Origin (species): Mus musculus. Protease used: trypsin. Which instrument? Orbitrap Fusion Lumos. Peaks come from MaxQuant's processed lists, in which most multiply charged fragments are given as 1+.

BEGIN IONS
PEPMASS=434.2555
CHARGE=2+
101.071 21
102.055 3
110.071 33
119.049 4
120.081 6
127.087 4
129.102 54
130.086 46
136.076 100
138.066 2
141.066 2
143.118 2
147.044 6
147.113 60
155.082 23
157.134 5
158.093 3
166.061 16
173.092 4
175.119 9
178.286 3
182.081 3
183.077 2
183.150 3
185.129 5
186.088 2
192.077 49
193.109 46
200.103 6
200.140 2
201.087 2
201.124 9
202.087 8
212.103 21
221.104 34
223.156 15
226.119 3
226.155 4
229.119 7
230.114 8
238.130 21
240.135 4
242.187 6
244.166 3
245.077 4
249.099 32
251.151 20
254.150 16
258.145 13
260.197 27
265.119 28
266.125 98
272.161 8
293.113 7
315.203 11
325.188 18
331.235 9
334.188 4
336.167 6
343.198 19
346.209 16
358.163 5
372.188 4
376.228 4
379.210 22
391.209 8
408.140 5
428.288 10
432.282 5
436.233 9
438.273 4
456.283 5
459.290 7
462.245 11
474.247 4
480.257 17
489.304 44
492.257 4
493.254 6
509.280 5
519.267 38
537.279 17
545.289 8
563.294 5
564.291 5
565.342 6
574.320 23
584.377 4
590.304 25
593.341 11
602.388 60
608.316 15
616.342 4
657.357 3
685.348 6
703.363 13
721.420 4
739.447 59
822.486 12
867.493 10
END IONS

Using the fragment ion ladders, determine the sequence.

Precursor m/z 434.2555 at 2+ works out to 866.496 Da neutral mass.

y ladder (C-terminus first), start = water + proton (19.018):
y1 147.113: +128.095 = K
y2 260.197: +113.084 = L/I
y3 331.235: +71.038 = A
y4 432.282: +101.047 = T
y5 489.304: +57.022 = G
y6 602.388: +113.084 = L/I
y7 739.447: +137.059 = H
Step from the last y ion to MH+: 128.06 = A with the terminal +57.02

Here is the b series, read from the N-terminus and starting from a proton (1.007):
b2 266.125: +265.118 = possibly H + Q (order not shown)
b3 379.210: +113.085 = L/I
b4 436.233: +57.023 = G
b5 537.279: +101.046 = T
b6 608.316: +71.037 = A
MH+ - H2O - last b ion: 241.18 = possibly K + L/I (order not shown)

[+57.0215]-AHLGTALK matches; calculated mass 866.497 Da. The ladders do not distinguish L from I.

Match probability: 90%
Fragment ions: 101.071 = a_1; 110.071 = immonium H; 129.102 = y_1-H2O; 130.086 = y_1-NH3; 147.113 = y_1; 155.082 = int. TA-H2O; 157.134 = int. AL-CO; 173.092 = int. TA; 185.129 = int. AL; 212.103 = int. GTA-H2O; 223.156 = int. HL-CO; 230.114 = int. GTA; 238.130 = a_2; 242.187 = y_2-H2O; 251.151 = int. HL; 254.150 = int. LGT-H2O; 260.197 = y_2; 266.125 = b_2; 272.161 = int. LGT; 331.235 = y_3; 343.198 = int. LGTA; 379.210 = b_3; 432.282 = y_4; 436.233 = b_4; 489.304 = y_5; 509.280 = a_5; 519.267 = b_5-H2O; 537.279 = b_5; 584.377 = y_6-H2O; 590.304 = b_6-H2O; 602.388 = y_6; 608.316 = b_6; 739.447 = y_7